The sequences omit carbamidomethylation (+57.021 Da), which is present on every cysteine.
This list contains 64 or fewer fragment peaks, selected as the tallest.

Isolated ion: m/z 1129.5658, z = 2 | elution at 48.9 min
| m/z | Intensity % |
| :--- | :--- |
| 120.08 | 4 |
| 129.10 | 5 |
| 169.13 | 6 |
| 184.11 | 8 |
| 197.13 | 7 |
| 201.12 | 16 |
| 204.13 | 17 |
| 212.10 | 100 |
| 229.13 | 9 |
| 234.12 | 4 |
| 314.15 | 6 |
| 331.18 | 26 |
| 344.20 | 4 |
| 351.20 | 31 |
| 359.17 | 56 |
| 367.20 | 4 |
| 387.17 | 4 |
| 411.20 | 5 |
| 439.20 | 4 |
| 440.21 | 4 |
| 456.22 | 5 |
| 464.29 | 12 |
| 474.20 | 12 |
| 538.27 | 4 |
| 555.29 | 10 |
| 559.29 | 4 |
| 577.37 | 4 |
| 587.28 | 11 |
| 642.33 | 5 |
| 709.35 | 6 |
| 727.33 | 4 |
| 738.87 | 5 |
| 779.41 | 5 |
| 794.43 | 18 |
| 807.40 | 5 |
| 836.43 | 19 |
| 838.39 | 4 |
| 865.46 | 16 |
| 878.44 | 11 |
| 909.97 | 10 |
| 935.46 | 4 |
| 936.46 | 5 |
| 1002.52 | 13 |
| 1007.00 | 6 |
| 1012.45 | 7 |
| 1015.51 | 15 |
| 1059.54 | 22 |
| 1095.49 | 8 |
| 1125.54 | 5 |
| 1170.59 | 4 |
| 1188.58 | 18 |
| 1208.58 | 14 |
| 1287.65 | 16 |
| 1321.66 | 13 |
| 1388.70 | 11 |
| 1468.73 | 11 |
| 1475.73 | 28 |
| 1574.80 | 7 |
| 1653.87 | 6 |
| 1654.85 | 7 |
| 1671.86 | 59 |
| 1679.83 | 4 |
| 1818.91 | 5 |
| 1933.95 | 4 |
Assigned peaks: 120.08: imm. F, 129.10: y1-18, 169.13: int. PV-28, 184.11: int. PN-28, 197.13: int. PV, 201.12: a2, 204.13: y2, 212.10: int. PN, 344.20: int. FPV, 351.20: y3, 359.17: int. PNF, 440.21: b4, 456.22: int. PNFP, 464.29: y4, 555.29: int. PNFPV, 559.29: a5, 577.37: y5, 587.28: b5, 642.33: int. PNFPVS, 794.43: y7, 836.43: y16^2, 865.46: y8, 909.97: y17^2, 1002.52: y9, 1007.00: y19-17^2, 1015.51: y19^2, 1059.54: y10, 1188.58: y11, 1287.65: y12, 1388.70: y13, 1475.73: y14, 1574.80: y15, 1671.86: y16, 1818.91: y17
Peptide candidates: {"DIPNFPVSTVEGHAGCLIFGK": "99%"}
PTMs: only the fixed ones | Mass error: -1.4 ppm | Backbone bonds with an ion: 16 of 20 | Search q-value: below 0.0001 | Neutral mass: 2257.117 Da | Order not fixed by the main ion series: D1-I2, P3-N4, G15-C16, G20-K21

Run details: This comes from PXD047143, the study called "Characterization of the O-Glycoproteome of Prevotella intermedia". In terms of species, the sample is from Prevotella intermedia ATCC 25611 = DSM 20706. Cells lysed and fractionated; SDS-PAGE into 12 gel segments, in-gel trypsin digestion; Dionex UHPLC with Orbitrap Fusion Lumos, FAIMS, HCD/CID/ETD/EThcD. The sample: strain: ATCC 25611. The proteins were cleaved with trypsin. Data were collected on Orbitrap Fusion Lumos.